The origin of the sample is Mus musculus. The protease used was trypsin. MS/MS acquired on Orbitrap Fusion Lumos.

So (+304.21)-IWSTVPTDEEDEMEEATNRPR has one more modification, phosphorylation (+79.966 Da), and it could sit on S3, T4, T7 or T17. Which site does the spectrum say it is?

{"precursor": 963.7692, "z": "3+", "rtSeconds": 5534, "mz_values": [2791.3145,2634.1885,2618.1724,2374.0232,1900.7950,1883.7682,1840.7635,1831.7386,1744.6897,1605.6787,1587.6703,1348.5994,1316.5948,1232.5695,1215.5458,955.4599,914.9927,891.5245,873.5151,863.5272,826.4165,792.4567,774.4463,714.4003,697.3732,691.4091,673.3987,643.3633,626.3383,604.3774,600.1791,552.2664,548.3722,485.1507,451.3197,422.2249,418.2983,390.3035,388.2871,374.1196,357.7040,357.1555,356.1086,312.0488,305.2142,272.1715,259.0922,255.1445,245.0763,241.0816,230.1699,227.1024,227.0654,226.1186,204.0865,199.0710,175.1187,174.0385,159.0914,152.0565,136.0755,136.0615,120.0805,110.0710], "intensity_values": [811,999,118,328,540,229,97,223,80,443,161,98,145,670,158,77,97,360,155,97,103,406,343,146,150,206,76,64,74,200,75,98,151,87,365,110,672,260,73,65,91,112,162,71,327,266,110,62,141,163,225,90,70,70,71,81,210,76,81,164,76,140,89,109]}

What is seen for b4 at 792.4567 and b5 at 891.5245 fits T7 and does not fit T4. Supporting ion data: b3 at 691.4091, b4 at 792.4567 and b5 at 891.5245. Fit: T7, not S3. y6 at 714.4003, y10 at 1232.5695 and y13 at 1605.6787 can be explained by T7 but not by T17. The modified residue is T7: (+304.21)-IWSTVPT(+79.97)DEEDEMEEATNRPR.

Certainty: very high, 99%
Peak labels: 175.1187 y1 +R | 272.1715 y2 +P | 643.3633 y5 +TNR | 714.4003 y6 +A | 357.7040 y6++ | 422.2249 y7++ +E | 552.2664 y9++ +ME | 1232.5695 y10 +E | 1605.6787 y13 +EED | 418.2983 b1 +(+304.21)-I | 604.3774 b2 +W | 691.4091 b3 +S | 792.4567 b4 +T | 891.5245 b5 +V | 255.1445 y2-NH3 | 626.3383 y5-NH3 | 697.3732 y6-NH3 | 826.4165 y7-NH3 | 955.4599 y8-NH3 | 1215.5458 y10-NH3 | 1587.6703 y13-H2O | 1900.7950 y16-H3PO4 | 2374.0232 y20-H3PO4 | 673.3987 b3-H2O | 774.4463 b4-H2O | 873.5151 b5-H2O | 390.3035 a1 | 863.5272 a5 | 227.0654 internal-DE-H2O | 241.0816 internal-EE-H2O | 245.0763 internal-DE | 259.0922 internal-EE | 356.1086 internal-DEE-H2O | 374.1196 internal-DEE | 159.0914 Imm-W | 305.2142 whole tag